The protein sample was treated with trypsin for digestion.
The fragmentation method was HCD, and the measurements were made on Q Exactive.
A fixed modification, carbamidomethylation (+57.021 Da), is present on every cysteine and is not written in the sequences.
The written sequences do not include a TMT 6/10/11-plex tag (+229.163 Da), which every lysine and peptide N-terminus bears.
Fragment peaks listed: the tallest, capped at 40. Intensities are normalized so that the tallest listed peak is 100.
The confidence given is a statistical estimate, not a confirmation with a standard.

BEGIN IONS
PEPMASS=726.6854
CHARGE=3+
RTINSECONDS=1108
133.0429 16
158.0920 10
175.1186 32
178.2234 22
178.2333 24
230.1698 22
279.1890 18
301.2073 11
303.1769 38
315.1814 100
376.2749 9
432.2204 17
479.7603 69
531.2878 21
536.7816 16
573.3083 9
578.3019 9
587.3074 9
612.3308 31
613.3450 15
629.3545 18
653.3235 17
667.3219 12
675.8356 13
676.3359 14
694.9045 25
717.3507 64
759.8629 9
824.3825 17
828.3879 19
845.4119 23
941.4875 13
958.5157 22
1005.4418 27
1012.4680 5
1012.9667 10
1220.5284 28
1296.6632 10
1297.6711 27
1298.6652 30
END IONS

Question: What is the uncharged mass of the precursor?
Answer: 2177.034 Da = 3 × (m/z − 1.00728).

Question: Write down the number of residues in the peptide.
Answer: The peptide has 17 residues.

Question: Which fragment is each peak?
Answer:
| m/z | ion |
|---|---|
| 315.1814 | b3++ |
| 479.7603 | b6++ |
| 717.3507 | y6+ |
| 303.1769 | y2+ |
| 175.1186 | y1+ |
| 612.3308 | b3-NH3+ |
| 1220.5284 | y11+ |
| 1005.4418 | y8+ |
| 845.4119 | y7+ |
| 230.1698 | whole tag |
| 958.5157 | b6+ |
| 531.2878 | y4+ |
| 828.3879 | y7-NH3+ |
| 629.3545 | b3+ |
| 432.2204 | y3+ |
| 824.3825 | b13++ |
| 133.0429 | imm C(cam) |
| 536.7816 | b8++ |
| 941.4875 | b6-NH3+ |
| 667.3219 | b10++ |
| 158.0920 | y1-NH3+ |
| 587.3074 | b9++ |
| 578.3019 | b9-H2O++ |
| 759.8629 | b12++ |

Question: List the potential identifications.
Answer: RQDLTDGGTCQGEVEQR, high, 99%